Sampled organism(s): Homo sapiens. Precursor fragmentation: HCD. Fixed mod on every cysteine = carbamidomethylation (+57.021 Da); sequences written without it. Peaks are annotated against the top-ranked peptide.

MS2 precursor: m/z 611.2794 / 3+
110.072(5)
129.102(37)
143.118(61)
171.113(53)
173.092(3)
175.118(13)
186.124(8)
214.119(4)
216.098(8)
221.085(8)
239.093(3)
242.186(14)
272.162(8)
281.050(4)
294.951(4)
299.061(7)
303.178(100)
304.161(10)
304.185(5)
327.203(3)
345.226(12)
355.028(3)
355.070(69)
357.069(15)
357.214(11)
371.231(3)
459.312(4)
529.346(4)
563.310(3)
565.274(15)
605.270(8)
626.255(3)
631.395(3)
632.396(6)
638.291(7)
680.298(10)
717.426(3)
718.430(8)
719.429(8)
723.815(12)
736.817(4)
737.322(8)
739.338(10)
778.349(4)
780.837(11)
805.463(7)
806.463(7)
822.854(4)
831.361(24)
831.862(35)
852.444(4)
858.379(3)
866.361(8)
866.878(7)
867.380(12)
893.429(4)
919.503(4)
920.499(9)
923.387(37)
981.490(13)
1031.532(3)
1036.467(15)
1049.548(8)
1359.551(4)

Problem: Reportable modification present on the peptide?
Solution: No, nothing to report.

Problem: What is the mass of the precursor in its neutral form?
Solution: 1830.816 Da; that is (m/z − 1.00728) times 3.

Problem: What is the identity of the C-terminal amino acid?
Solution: Arginine, i.e. R.

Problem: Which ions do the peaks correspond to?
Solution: y2 at 303.18, a2 at 143.12, b2 at 171.11, y8 at 923.39, y15++ iso1 at 831.86, y15++ at 831.36, y9 at 1036.47, y4 at 565.27, y1 at 175.12, y13++ at 723.82, y16++ iso1 at 867.38, y14++ at 780.84, y5 at 680.30, precursor-H2O+++ at 605.27, b3 at 272.16, internal TN at 216.10, y7 at 866.36, y16++ at 866.88, H immonium at 110.07, b8-H2O at 778.35, y15-NH3++ at 822.85, internal AT at 173.09, y16-NH3++ at 858.38

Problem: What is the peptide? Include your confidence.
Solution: VATNGDTHLGGEDFDQR [almost certain, 99%]

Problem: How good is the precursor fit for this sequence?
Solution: Theory gives m/z 611.2784; the error is then +1.7 ppm.

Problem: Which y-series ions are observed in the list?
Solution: y1, y2, y4, y5, y7, y8, y9, y13, y14, y15 and y16.

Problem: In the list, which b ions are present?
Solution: b2 and b3.